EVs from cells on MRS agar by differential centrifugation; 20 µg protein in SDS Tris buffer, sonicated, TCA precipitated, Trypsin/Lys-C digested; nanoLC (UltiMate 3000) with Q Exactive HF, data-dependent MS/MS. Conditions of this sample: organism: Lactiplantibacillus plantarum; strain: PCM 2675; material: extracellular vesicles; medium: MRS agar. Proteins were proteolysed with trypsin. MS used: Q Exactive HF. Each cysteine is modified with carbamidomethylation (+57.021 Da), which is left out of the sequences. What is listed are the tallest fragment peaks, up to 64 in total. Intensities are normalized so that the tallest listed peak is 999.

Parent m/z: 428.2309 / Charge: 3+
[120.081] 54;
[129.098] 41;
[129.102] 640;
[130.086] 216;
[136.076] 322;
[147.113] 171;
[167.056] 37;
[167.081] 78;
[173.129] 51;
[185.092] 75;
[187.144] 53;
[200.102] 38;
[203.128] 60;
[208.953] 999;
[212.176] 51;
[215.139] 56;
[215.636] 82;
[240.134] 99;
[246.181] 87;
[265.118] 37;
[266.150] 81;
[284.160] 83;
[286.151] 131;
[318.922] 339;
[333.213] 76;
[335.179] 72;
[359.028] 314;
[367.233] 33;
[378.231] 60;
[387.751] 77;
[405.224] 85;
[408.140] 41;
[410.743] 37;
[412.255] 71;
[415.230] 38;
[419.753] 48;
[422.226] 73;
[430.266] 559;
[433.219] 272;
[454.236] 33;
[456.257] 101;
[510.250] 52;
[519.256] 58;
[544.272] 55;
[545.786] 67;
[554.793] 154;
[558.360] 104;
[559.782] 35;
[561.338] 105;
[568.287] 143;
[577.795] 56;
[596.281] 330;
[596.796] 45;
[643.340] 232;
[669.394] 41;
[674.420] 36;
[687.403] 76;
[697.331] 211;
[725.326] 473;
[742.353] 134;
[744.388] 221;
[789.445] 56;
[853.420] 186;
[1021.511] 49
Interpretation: REFYEKPSVK
Confidence in the match: 99%
PTMs: none
Matched intensity: 56%
Bonds covered: 8 of 9
Protein match: Small ribosomal subunit protein bS21 (rpsU, Q88VR5)
Observed mass: 1281.671 Da
Peak annotations:
m/z 120.081: immonium F
m/z 129.102: y1-H2O
m/z 130.086: y1-NH3
m/z 136.076: immonium Y
m/z 147.113: y1
m/z 167.081: internal PS-H2O
m/z 185.092: internal PS
m/z 215.636: y4++
m/z 246.181: y2
m/z 284.160: y7+++
m/z 286.151: b2
m/z 333.213: y3
m/z 405.224: a3
m/z 412.255: y4-H2O
m/z 422.226: p-H2O+++
m/z 430.266: y4
m/z 433.219: b3
m/z 510.250: b8-H2O++
m/z 519.256: b8++
m/z 554.793: y9-H2O++
m/z 558.360: y5
m/z 559.782: b9-H2O++
m/z 568.287: a4
m/z 596.281: b4
m/z 669.394: y6-H2O
m/z 687.403: y6
m/z 697.331: a5
m/z 725.326: b5
m/z 853.420: b6